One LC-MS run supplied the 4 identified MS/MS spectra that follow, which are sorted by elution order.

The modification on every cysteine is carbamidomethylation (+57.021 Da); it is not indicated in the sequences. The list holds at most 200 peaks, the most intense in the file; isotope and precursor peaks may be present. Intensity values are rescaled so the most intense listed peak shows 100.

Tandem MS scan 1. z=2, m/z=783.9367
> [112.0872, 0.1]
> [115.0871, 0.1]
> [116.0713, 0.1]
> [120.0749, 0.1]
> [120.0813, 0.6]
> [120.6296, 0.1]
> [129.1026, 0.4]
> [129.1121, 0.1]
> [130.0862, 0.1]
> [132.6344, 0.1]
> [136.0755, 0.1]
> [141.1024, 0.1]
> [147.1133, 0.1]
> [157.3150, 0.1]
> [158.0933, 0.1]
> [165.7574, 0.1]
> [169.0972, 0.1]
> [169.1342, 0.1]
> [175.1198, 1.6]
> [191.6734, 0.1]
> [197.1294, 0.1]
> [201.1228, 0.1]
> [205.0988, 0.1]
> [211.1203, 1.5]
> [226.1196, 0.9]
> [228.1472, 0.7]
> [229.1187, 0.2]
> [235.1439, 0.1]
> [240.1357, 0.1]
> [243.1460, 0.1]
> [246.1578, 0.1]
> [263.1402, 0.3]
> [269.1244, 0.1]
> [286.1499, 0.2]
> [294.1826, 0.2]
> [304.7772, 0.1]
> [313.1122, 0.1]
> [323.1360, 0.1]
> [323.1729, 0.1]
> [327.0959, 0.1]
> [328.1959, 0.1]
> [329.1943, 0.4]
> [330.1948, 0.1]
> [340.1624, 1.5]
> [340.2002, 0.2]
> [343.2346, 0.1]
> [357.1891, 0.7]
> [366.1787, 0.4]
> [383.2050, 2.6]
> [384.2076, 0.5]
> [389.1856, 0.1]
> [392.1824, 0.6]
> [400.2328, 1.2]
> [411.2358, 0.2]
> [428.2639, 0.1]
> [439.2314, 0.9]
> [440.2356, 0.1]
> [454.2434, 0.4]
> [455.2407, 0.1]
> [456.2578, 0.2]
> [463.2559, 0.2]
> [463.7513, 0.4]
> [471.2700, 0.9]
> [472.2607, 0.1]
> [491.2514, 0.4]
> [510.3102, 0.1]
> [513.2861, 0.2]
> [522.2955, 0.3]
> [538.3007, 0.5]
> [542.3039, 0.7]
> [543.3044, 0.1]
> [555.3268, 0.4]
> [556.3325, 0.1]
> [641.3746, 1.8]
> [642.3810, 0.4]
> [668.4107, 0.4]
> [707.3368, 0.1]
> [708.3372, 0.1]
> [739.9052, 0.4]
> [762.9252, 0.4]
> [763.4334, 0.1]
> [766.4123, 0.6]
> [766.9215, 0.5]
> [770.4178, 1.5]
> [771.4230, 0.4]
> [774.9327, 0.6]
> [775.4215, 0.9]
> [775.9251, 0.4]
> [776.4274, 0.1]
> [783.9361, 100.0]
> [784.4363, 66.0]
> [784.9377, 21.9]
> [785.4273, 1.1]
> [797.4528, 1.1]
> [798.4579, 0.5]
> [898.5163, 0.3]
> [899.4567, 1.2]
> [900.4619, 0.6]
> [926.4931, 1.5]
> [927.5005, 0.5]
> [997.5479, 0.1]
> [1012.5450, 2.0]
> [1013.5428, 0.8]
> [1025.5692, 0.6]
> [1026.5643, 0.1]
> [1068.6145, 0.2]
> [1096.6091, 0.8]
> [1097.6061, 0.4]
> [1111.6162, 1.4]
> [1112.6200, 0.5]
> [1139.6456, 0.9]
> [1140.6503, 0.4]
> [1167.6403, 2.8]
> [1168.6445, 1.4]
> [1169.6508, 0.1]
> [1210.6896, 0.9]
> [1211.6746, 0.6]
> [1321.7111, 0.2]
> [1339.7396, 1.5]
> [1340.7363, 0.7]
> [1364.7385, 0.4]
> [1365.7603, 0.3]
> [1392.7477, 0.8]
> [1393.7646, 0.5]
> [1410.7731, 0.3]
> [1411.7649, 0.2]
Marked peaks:
  783.9361 precursor(2+)
  784.4363 precursor(2+) iso1
  784.9377 precursor(2+) iso2
  1167.6403 b11
  383.2050 y3-NH3
  1012.5450 y9
  641.3746 y6
  175.1198 y1
  211.1203 b2-NH3
  1339.7396 y12
  770.4178 y7
  340.1624 b3-NH3
  926.4931 b8
  1111.6162 y10
  1168.6445 b11 iso1
  400.2328 y3
  899.4567 y8
  797.4528 b7
  439.2314 b4-NH3
  471.2700 y4
  226.1196 internal-PQ
  1139.6456 a11
  1210.6896 y11
  775.4215 precursor-NH3(2+)
  1013.5428 y9 iso1
  1096.6091 b10
  1392.7477 b13
  357.1891 b3
  228.1472 b2
  1340.7363 y12 iso1
  542.3039 y5
  900.4619 y8 iso1
  774.9327 precursor-H2O(2+)
  1025.5692 b9
  927.5005 b8 iso1
  1112.6200 y10 iso1
  384.2076 y3-NH3 iso1
  798.4579 b7 iso1
  538.3007 b5-NH3
  1140.6503 a11 iso1
  771.4230 y7 iso1
  454.2434 y4-NH3
  1097.6061 b10 iso1
  329.1943 a3
  642.3810 y6 iso1
  668.4107 b6
  775.9251 precursor-NH3(2+) iso1
  739.9052 y13-NH3(2+)
  463.7513 b8(2+)
  555.3268 b5
  229.1187 internal-EV
  1068.6145 a10
  286.1499 y2-NH3
  456.2578 b4
  1321.7111 y12-H2O
  513.2861 b9(2+)
  776.4274 precursor-NH3(2+) iso2
  158.0933 y1-NH3
  1026.5643 b9 iso1
  543.3044 y5 iso1
  556.3325 b5 iso1
  1169.6508 b11 iso2
  240.1357 internal-AAP
  169.0972 internal-AP
  455.2407 b8-NH3(2+)
  440.2356 b4-NH3 iso1
  201.1228 internal-EV-CO
  330.1948 a3 iso1
  428.2639 a4
  112.0872 R-NH3 immonium
  141.1024 internal-AP-CO
  129.1121 R immonium
Match: AREVVIEEVAAPQR (prob. 99%)
Share of listed intensity explained: 95%
Protein: Kelch-like protein 34 (KLHL34, Q8N239)
Residues: 290-303
Observed mass: 1565.859 Da

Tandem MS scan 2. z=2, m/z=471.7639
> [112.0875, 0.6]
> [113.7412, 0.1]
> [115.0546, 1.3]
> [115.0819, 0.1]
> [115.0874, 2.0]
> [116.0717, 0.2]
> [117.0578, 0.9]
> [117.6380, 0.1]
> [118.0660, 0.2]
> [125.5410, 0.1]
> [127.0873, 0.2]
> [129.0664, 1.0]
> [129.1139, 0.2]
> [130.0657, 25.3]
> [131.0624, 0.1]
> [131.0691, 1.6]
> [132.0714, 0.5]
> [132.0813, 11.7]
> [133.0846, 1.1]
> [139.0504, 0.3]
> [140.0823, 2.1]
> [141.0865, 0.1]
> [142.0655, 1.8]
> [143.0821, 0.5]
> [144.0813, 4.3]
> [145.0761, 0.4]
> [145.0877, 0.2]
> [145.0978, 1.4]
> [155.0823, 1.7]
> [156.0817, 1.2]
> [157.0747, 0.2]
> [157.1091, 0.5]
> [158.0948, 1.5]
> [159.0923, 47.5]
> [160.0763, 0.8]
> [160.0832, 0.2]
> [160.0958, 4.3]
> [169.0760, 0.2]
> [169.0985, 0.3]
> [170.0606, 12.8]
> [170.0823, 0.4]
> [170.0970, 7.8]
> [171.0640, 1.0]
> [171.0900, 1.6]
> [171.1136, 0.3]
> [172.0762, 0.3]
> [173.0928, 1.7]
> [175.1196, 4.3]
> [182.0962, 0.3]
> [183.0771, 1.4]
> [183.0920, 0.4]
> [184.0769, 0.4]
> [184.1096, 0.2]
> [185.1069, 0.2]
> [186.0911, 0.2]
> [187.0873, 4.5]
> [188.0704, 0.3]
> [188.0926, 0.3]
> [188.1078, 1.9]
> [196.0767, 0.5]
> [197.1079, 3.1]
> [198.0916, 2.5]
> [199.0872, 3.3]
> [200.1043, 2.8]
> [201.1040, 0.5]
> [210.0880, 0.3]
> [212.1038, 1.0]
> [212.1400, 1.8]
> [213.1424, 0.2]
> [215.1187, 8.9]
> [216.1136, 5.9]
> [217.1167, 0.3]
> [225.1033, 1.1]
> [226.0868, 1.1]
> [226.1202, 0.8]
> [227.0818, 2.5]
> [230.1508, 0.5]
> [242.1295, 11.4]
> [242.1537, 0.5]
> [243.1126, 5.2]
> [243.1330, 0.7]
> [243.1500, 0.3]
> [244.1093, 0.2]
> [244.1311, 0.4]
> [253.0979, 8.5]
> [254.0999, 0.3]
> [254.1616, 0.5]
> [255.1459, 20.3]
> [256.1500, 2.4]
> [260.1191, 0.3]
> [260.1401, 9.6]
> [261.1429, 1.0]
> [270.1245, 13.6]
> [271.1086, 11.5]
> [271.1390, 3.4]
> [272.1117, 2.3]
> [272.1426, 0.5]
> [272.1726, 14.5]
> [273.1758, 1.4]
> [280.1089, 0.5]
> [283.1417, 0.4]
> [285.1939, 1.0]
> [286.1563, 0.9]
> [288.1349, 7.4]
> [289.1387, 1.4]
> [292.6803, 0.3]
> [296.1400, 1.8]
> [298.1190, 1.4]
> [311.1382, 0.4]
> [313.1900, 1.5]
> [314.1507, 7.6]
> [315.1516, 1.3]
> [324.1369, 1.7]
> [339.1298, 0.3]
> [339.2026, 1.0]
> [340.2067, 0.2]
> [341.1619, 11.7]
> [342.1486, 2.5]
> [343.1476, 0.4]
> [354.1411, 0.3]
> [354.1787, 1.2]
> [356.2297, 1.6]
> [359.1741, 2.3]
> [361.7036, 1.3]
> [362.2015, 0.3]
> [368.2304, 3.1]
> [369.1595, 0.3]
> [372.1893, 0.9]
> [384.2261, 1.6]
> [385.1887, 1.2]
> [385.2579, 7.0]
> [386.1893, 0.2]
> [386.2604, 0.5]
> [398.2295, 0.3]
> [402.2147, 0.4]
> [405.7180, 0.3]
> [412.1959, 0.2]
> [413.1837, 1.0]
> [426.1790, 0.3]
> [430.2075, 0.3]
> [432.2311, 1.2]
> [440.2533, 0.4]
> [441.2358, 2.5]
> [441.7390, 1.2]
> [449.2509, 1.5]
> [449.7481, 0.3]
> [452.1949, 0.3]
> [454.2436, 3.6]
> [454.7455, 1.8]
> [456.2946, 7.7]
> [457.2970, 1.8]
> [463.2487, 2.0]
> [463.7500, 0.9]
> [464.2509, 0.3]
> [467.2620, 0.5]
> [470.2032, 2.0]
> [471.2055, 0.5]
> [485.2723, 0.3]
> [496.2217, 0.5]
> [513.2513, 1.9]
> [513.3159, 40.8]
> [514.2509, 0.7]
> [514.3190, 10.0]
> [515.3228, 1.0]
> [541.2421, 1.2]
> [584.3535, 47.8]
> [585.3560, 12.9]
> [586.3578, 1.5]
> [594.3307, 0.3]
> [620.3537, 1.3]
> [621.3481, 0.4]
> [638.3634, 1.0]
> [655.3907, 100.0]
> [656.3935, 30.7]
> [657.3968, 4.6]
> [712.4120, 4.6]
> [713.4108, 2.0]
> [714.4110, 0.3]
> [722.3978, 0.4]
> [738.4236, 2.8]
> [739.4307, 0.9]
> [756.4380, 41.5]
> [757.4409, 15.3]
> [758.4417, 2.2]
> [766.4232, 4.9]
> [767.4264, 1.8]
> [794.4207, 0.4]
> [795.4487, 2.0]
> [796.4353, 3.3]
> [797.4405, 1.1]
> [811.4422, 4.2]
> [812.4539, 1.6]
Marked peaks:
  655.3907 y7
  584.3535 y6
  159.0923 W immonium
  756.4380 y8
  513.3159 y5
  656.3935 y7 iso1
  255.1459 y2-NH3
  757.4409 y8 iso1
  272.1726 y2
  270.1245 b2-H2O
  585.3560 y6 iso1
  341.1619 b3-H2O
  514.3190 y5 iso1
  260.1401 a2
  456.2946 y4
  288.1349 b2
  385.2579 y3
  657.3968 y7 iso2
  160.0958 W immonium iso1
  175.1196 y1
  271.1390 internal-AAGA
  368.2304 y3-NH3
  738.4236 y8-H2O
  200.1043 internal-AAG
  256.1500 y2-NH3 iso1
  359.1741 b3
  758.4417 y8 iso2
  463.2487 precursor-NH3(2+)
  115.0874 internal-AA-CO
  457.2970 y4 iso1
  173.0928 internal-TA
  155.0823 internal-TA-H2O
  313.1900 internal-AGAL
  586.3578 y6 iso2
  158.0948 y1-NH3
  145.0978 internal-TA-CO
  273.1758 y2 iso1
  289.1387 b2 iso1
  129.0664 internal-AG
  638.3634 y7-NH3
  339.2026 internal-GALP
  261.1429 a2 iso1
  515.3228 y5 iso2
  739.4307 y8-H2O iso1
  463.7500 precursor-NH3(2+) iso1
  226.1202 internal-TAA-H2O
  112.0875 R-NH3 immonium
  143.0821 internal-AA
  272.1426 internal-AAGA iso1
  386.2604 y3 iso1
  157.1091 y1-H2O
  254.1616 y2-H2O
  244.1311 internal-TAA
  402.2147 a4
  292.6803 y6(2+)
  430.2075 b4
  464.2509 precursor-NH3(2+) iso2
  129.1139 R immonium
  412.1959 b4-H2O
  340.2067 internal-GALP iso1
Match: WTAAGALPR (prob. 99%)
Share of listed intensity explained: 67%
Protein: Kelch-like protein 34 (KLHL34, Q8N239)
Residues: 453-461
Observed mass: 941.513 Da

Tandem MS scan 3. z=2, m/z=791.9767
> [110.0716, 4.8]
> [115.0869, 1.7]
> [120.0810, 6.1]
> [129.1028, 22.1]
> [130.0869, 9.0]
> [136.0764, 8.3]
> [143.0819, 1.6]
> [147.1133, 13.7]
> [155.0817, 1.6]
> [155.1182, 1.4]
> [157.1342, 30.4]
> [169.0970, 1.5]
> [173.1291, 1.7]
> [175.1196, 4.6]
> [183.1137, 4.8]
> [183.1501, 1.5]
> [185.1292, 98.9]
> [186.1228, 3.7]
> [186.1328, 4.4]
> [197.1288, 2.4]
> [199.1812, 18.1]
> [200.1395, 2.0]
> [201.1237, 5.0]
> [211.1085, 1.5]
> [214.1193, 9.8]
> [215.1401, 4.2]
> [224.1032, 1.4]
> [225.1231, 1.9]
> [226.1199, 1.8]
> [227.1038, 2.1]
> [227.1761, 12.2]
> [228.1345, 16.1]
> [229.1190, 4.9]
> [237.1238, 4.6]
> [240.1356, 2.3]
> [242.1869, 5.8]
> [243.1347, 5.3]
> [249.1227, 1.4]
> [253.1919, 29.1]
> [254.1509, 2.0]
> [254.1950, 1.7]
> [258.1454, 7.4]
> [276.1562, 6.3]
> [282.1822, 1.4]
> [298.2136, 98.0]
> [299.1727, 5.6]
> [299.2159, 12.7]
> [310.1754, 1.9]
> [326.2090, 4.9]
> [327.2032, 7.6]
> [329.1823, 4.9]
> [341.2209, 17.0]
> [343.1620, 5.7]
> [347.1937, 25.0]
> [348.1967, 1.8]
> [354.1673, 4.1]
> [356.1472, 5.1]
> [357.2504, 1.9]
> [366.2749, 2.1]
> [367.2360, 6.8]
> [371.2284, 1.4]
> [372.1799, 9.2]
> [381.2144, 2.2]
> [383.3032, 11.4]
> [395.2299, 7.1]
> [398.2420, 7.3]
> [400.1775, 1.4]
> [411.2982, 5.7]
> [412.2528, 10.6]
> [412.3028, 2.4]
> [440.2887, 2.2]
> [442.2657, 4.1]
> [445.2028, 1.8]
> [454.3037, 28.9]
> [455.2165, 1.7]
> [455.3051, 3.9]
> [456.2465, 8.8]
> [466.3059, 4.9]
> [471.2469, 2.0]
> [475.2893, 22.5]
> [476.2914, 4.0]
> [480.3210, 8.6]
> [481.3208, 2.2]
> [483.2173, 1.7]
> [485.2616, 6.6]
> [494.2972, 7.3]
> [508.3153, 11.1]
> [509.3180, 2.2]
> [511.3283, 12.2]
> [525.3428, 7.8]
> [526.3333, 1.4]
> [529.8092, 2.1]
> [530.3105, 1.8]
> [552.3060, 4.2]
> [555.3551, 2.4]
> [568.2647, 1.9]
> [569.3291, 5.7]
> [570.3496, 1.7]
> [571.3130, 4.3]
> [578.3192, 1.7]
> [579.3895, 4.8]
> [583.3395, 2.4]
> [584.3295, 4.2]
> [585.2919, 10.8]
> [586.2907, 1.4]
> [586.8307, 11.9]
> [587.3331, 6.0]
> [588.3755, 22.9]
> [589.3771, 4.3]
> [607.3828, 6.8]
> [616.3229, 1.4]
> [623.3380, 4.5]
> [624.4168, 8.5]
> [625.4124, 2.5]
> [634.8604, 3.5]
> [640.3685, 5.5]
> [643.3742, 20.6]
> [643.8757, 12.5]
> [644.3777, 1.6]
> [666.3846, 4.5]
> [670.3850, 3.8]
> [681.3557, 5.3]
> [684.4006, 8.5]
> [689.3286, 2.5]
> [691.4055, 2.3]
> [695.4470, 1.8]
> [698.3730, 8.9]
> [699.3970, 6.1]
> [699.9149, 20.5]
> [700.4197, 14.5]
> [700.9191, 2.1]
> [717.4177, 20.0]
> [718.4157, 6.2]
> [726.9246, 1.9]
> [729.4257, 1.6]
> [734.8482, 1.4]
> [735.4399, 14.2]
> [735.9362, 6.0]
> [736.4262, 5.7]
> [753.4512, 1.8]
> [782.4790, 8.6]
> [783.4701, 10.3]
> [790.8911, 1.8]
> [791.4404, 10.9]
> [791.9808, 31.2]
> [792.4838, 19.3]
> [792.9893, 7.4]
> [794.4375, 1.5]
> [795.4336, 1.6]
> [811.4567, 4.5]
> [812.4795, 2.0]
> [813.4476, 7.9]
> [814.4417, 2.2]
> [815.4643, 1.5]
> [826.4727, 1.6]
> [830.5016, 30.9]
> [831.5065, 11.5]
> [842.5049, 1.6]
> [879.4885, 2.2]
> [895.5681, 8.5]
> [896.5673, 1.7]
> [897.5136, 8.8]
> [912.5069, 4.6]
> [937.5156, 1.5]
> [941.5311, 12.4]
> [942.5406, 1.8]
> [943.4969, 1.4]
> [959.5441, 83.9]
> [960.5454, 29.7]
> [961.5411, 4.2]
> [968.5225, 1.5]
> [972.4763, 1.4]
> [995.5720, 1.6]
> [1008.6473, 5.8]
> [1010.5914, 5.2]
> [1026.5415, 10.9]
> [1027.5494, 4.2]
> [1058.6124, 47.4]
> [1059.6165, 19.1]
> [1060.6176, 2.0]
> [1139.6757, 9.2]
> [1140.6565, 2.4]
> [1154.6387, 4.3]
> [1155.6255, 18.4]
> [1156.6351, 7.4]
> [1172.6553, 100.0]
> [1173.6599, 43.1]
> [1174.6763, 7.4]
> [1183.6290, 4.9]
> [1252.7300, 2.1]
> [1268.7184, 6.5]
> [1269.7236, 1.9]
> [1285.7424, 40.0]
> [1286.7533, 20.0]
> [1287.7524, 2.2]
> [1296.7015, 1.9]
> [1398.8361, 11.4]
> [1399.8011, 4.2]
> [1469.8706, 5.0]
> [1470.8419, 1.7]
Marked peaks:
  1172.6553 y10
  185.1292 b2
  298.2136 b3
  959.5441 y8
  1058.6124 y9
  1173.6599 y10 iso1
  1285.7424 y11
  791.9808 precursor(2+)
  830.5016 y7
  157.1342 a2
  960.5454 y8 iso1
  347.1937 y3
  588.3755 y5
  475.2893 y4
  129.1028 y1-H2O
  643.3742 y11(2+)
  699.9149 y12(2+)
  717.4177 y6
  1286.7533 y11 iso1
  792.4838 precursor(2+) iso1
  1059.6165 y9 iso1
  1155.6255 y10-NH3
  199.1812 internal-LL-CO
  341.2209 internal-LLN
  228.1345 internal-LN
  700.4197 y12(2+) iso1
  735.4399 y13(2+)
  147.1133 y1
  299.2159 b3 iso1
  643.8757 y11(2+) iso1
  941.5311 y8-H2O
  227.1761 internal-LL
  586.8307 y10(2+)
  831.5065 y7 iso1
  1398.8361 y12
  383.3032 a4
  508.3153 b5-NH3
  783.4701 precursor-NH3(2+)
  214.1193 internal-NV
  372.1799 internal-ELE
  130.0869 y1-NH3
  456.2465 internal-LNVE
  624.4168 b6
  525.3428 b5
  327.2032 internal-LNV
  792.9893 precursor(2+) iso2
  258.1454 y2-H2O
  1156.6351 y10-NH3 iso1
  607.3828 b6-NH3
  485.2616 internal-ELEL
  1268.7184 y11-NH3
  276.1562 y2
  718.4157 y6 iso1
  587.3331 y10(2+) iso1
  735.9362 y13(2+) iso1
  242.1869 internal-LK
  343.1620 internal-NVE
  411.2982 b4
  736.4262 b7-NH3
  243.1347 internal-EL
  201.1237 internal-VE-CO
  1469.8706 y13
  229.1190 internal-VE
  329.1823 y3-H2O
  186.1328 b2 iso1
  1154.6387 y10-H2O
  589.3771 y5 iso1
  961.5411 y8 iso2
  215.1401 internal-EL-CO
  354.1673 internal-ELE-H2O
  442.2657 internal-ELKA
  476.2914 y4 iso1
  186.1228 internal-NV-CO
  634.8604 y11-NH3(2+)
  412.3028 b4 iso1
  691.4055 y12-NH3(2+)
  509.3180 b5-NH3 iso1
  1287.7524 y11 iso2
  440.2887 internal-LLNV
  700.9191 y12(2+) iso2
  529.8092 y9(2+)
  200.1395 internal-KA
  1060.6176 y9 iso2
  471.2469 internal-VELE
  726.9246 y13-NH3(2+)
  225.1231 internal-EL-H2O
  1269.7236 y11-NH3 iso1
  348.1967 y3 iso1
  942.5406 y8-H2O iso1
  530.3105 y9(2+) iso1
  753.4512 b7
  578.3192 y10-NH3(2+)
  644.3777 y11(2+) iso2
  995.5720 b9
  211.1085 internal-VE-H2O
  371.2284 internal-ELK
Match: IALLNVELELKAEK (prob. 99%)
Share of listed intensity explained: 74%
Protein: T-complex protein 1 subunit eta (CCT7, Q99832)
Residues: 237-250
Observed mass: 1581.939 Da

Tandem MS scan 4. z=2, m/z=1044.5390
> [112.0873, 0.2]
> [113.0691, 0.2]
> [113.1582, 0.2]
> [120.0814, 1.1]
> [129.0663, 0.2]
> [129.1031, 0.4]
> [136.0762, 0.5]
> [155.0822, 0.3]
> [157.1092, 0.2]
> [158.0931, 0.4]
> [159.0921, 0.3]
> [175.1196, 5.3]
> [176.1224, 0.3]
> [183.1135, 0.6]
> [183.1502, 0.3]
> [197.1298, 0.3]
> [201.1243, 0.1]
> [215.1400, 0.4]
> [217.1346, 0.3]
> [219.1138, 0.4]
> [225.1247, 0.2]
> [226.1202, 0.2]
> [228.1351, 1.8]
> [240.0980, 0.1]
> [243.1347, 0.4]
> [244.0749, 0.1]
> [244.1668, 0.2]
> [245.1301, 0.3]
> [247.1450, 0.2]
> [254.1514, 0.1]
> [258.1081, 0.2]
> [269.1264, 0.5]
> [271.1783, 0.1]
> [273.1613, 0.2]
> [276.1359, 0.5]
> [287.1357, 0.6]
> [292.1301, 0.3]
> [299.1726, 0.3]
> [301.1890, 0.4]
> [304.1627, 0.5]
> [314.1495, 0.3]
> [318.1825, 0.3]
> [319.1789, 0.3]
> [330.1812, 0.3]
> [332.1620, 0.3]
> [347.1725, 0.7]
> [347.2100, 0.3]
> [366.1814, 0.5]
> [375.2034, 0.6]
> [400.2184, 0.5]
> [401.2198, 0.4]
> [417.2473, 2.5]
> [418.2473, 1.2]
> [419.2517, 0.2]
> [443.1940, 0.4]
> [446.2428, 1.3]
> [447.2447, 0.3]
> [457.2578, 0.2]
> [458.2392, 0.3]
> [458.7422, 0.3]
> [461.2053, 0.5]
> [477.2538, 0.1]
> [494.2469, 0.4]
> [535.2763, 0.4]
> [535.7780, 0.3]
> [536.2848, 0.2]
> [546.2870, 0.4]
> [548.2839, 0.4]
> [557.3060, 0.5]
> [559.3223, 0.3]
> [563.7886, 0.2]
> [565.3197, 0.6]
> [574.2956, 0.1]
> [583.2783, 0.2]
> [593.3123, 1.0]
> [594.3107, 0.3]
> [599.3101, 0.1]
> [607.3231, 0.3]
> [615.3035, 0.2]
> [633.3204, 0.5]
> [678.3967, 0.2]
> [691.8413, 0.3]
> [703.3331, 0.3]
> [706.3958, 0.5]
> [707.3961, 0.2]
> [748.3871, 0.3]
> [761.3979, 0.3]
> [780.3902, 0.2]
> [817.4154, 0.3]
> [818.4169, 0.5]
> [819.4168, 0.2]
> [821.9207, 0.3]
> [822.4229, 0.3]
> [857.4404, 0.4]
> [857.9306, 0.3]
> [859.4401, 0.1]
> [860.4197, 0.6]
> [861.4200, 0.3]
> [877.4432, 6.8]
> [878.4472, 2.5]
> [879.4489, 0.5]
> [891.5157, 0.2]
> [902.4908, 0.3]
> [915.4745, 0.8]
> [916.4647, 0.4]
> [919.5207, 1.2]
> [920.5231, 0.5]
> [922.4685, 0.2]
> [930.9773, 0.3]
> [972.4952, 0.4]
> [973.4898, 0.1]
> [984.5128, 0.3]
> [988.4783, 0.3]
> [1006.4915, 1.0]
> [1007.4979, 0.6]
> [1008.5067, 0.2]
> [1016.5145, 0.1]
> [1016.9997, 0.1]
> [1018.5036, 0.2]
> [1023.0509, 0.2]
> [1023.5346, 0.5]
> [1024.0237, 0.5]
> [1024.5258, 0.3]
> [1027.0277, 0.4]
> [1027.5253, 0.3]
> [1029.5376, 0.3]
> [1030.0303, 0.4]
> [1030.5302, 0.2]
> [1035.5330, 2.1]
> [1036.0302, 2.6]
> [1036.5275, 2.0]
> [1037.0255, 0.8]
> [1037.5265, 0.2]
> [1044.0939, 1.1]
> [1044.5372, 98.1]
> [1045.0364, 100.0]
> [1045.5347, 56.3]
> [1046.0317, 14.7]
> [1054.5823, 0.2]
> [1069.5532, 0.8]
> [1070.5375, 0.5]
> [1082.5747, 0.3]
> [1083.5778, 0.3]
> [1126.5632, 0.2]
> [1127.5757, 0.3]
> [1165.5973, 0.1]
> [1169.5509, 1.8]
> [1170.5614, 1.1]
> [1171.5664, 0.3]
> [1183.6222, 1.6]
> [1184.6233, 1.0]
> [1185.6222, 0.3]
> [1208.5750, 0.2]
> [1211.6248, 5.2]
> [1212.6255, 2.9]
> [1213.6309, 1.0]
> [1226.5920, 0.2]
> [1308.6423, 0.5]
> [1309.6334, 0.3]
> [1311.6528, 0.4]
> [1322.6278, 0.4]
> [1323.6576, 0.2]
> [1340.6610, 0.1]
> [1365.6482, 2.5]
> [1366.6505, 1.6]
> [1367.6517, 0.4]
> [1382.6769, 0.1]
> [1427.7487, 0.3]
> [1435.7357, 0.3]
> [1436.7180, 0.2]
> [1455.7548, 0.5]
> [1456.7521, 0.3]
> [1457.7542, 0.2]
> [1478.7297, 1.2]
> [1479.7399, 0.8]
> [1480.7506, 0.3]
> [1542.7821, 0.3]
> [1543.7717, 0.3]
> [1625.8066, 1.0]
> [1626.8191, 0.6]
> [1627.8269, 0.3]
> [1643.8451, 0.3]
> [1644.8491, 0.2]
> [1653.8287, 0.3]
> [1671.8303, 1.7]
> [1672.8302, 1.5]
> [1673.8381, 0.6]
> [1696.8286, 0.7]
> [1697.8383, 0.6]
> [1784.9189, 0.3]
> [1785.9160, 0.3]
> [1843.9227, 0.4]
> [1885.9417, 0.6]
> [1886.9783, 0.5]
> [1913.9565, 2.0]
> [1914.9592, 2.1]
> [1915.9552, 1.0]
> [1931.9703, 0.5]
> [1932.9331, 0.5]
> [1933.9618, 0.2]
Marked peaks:
  1045.0364 precursor(2+) iso1
  1044.5372 precursor(2+)
  1045.5347 precursor(2+) iso2
  1046.0317 precursor(2+) iso3
  877.4432 y7
  175.1196 y1
  1211.6248 b11
  1212.6255 b11 iso1
  1036.0302 precursor-H2O(2+) iso1
  417.2473 y3
  878.4472 y7 iso1
  1365.6482 y11-NH3
  1914.9592 b17 iso1
  1035.5330 precursor-H2O(2+)
  1036.5275 precursor-H2O(2+) iso2
  1913.9565 b17
  228.1351 b3
  1169.5509 y9
  1671.8303 b15
  1366.6505 y11-NH3 iso1
  1672.8302 b15 iso1
  446.2428 b5
  418.2473 a5
  1478.7297 y12-NH3
  919.5207 b9
  120.0814 F immonium
  1170.5614 y9 iso1
  1625.8066 y13-NH3
  1006.4915 y8
  593.3123 b6
  1915.9552 b17 iso2
  1213.6309 b11 iso2
  1479.7399 y12-NH3 iso1
  1037.0255 precursor-H2O(2+) iso3
  1696.8286 y14-NH3
  1626.8191 y13-NH3 iso1
  860.4197 y7-NH3
  1673.8381 b15 iso2
  287.1357 y2-NH3
  1697.8383 y14-NH3 iso1
  565.3197 a6
  375.2034 b4
  1007.4979 y8 iso1
  633.3204 y5
  920.5231 b9 iso1
  304.1627 y2
  461.2053 internal-EPFS
  706.3958 b7
  879.4489 y7 iso2
  1308.6423 y10-NH3
  400.2184 y3-NH3
  136.0762 Y immonium
  1455.7548 b13
  366.1814 internal-FAF
  1367.6517 y11-NH3 iso2
  546.2870 y4
  158.0931 y1-NH3
  857.4404 y14(2+)
  1843.9227 y15-NH3
  215.1400 internal-EI-CO
  243.1347 internal-EI
  219.1138 internal-FA
  1083.5778 b10 iso1
  318.1825 internal-AVF
  1456.7521 b13 iso1
  594.3107 b6 iso1
  822.4229 y13(2+) iso1
  1627.8269 y13-NH3 iso2
  703.3331 internal-PFSEIE
  821.9207 y13(2+)
  1082.5747 b10
  314.1495 internal-PFS-H2O
  988.4783 y8-H2O
  245.1301 internal-PF
  347.2100 a4
  1171.5664 y9 iso2
  1427.7487 a13
  447.2447 b5 iso1
  1480.7506 y12-NH3 iso2
  332.1620 internal-PFS
  217.1346 internal-PF-CO
  1542.7821 b14
  902.4908 b9-NH3
  1653.8287 b15-H2O
  1785.9160 b16 iso1
  1784.9189 b16
  930.9773 y15(2+)
  176.1224 y1 iso1
  748.3871 y12(2+)
  691.8413 y11(2+)
  861.4200 y7-NH3 iso1
  1054.5823 a10
  678.3967 a7
  112.0873 R-NH3 immonium
  1457.7542 b13 iso2
  247.1450 internal-VF
  129.0663 b2
  780.3902 y6
  707.3961 b7 iso1
  419.2517 a5 iso1
  1008.5067 y8 iso2
  157.1092 y1-H2O
  922.4685 y15-NH3(2+)
  225.1247 internal-EI-H2O
  859.4401 y7-H2O
  1382.6769 y11
Match: GAVFAFLGRYEPFSEIER (prob. 99%)
Share of listed intensity explained: 92%
Protein: Kelch-like protein 34 (KLHL34, Q8N239)
Residues: 526-543
Observed mass: 2087.063 Da

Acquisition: Species of origin: Homo sapiens. Digestion was done with trypsin. MS/MS fragmentation: HCD.